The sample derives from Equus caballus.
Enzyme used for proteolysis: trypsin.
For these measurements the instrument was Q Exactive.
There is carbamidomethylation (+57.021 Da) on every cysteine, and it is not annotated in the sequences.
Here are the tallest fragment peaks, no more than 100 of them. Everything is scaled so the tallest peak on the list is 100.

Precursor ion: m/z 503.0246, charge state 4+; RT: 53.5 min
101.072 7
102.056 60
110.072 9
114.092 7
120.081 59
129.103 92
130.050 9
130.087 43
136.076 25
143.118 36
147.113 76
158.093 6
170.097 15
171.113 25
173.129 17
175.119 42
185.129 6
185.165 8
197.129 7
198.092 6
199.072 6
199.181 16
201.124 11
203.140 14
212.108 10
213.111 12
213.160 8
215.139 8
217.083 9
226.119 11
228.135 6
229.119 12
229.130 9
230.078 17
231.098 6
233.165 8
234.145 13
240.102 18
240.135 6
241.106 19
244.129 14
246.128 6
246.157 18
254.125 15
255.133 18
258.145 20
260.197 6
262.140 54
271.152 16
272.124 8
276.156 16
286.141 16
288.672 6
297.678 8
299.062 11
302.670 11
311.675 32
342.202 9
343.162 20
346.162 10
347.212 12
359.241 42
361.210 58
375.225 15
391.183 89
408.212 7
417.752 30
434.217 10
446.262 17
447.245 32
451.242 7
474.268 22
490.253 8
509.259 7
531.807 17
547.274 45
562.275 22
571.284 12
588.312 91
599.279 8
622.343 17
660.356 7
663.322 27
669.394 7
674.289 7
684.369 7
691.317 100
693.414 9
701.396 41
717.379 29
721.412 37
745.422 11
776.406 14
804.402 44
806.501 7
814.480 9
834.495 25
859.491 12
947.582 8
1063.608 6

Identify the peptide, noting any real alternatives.
RNHTLVLLDTEGLGDVEK
Probability: 0.99

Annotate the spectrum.
- 102.06: Imm-E
- 110.07: Imm-H
- 129.10: y1-H2O
- 130.09: y1-NH3
- 147.11: y1
- 228.14: GLG internal
- 246.13: b4-H2O++
- 254.13: b2-NH3
- 255.13: b4++
- 258.15: y2-H2O
- 271.15: b2
- 272.12: GDV internal
- 276.16: y2
- 286.14: LGD internal
- 302.67: b5-H2O++
- 311.68: b5++
- 342.20: LLD internal
- 343.16: GLGD internal
- 361.21: b6++
- 375.23: y3
- 391.18: b3-NH3
- 408.21: b3
- 417.75: b7++
- 490.25: y4
- 509.26: b4
- 531.81: b9++
- 547.27: y5
- 622.34: b5
- 660.36: y6
- 693.41: a6
- 717.38: y7
- 721.41: b6
- 806.50: a7
- 834.50: b7
- 947.58: b8

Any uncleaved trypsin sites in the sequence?
Yes, 1; the enzyme did not cut after R1.

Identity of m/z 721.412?
m/z 721.412: b6, the first 6 residues (RNHTLV), charge 1+.

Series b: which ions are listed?
b2, b3, b4, b5, b6, b7, b8 and b9.